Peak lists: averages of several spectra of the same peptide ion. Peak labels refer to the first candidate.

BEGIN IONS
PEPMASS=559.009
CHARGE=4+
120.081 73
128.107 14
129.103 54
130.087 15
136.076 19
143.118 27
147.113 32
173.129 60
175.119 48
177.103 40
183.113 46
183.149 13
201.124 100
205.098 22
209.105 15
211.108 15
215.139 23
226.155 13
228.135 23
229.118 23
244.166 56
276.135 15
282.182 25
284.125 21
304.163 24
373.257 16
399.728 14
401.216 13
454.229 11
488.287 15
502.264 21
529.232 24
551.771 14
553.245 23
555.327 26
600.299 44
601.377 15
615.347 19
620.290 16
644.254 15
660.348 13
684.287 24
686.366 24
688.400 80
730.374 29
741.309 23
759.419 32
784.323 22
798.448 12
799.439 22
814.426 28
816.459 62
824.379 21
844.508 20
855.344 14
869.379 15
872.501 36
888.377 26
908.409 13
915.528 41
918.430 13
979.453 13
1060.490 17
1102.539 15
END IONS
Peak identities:
y1: 175.119
y4: 529.232
y6: 741.309
y9 2+: 553.245
y13 2+: 784.323
y19 2+: 1060.490
y15 2+: 869.379
y5: 644.254
y7: 855.344
a2: 183.149
Candidate sequences:
1. LPDAVAVSMEDHINPN(+0.98)C(+57.02)HGR (0.90)
Mods: deamidation on N16 and carbamidomethylation on C17
Elemental formula: C92H145N29O32S2
Monoisotopic mass: 2232.0052 Da
Share of listed intensity explained: 12%
Bonds covered: 9 of 19
Stretches of unproven order: P2-V5, A6-V7, S8-D11, H12-I13, C17-G19

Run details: The specimen is from Escherichia coli. Method used for fragmentation: HCD.